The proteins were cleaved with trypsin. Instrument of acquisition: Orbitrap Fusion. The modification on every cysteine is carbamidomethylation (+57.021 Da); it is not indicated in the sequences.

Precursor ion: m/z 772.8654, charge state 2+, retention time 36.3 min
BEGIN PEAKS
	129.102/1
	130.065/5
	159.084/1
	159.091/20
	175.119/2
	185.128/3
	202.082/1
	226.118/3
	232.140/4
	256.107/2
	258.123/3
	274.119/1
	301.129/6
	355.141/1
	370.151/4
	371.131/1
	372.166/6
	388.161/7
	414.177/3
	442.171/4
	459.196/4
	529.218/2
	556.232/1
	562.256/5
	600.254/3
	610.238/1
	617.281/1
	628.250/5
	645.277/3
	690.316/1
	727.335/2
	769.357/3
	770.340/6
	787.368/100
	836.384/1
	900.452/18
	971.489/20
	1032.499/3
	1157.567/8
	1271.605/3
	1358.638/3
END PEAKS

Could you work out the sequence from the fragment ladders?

The uncharged mass of the precursor at m/z 772.8654 (2+) is 1543.716 Da.

With water plus a proton (19.018) as the starting point, the y ladder from the C-terminus reads:
y1 175.119: +156.101 = R
y2 232.140: +57.021 = G
y ion 562.256: +330.116 = an unassigned stretch
y ion 690.316: +128.060 = Q
y ion 787.368: +97.052 = P
y ion 900.452: +113.084 = L/I
y ion 971.489: +71.037 = A
y ion 1157.567: +186.078 = W
y ion 1271.605: +114.038 = N
y ion 1358.638: +87.033 = S
Between the last y ion and the whole peptide (MH+): 186.09 = W

b ions read from the N-terminal end; the starting point is a proton (1.007):
b2 274.119: +273.112 = possibly C(+57.02) + L/I, or S + W
b3 388.161: +114.042 = N
b5 645.277: +257.116 = possibly A + W, or E + Q

These singly charged ions give only part of the sequence: WSNWALPQ[gap 330.116]GR. Read L as L or I.

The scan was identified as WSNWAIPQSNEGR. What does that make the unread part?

The gap of 330.116 is SNE, calculated 330.118.
Total: 1543.717 Da calculated, 1543.716 Da from the precursor.

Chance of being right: 99%
Annotated peaks: {"159.091": "imm. W", "175.119": "y1", "185.128": "internal AI", "202.082": "internal SN", "226.118": "internal PQ", "232.140": "y2", "256.107": "b2-H2O", "258.123": "internal WA", "274.119": "b2", "301.129": "internal NW", "370.151": "b3-H2O", "371.131": "b3-NH3", "372.166": "internal NWA", "388.161": "b3", "459.196": "internal SNWA", "556.232": "b4-H2O", "562.256": "y5", "617.281": "a5", "628.250": "b5-NH3", "645.277": "b5", "690.316": "y6", "769.357": "y7-H2O", "770.340": "y7-NH3", "787.368": "y7", "900.452": "y8", "971.489": "y9", "1157.567": "y10", "1271.605": "y11", "1358.638": "y12"}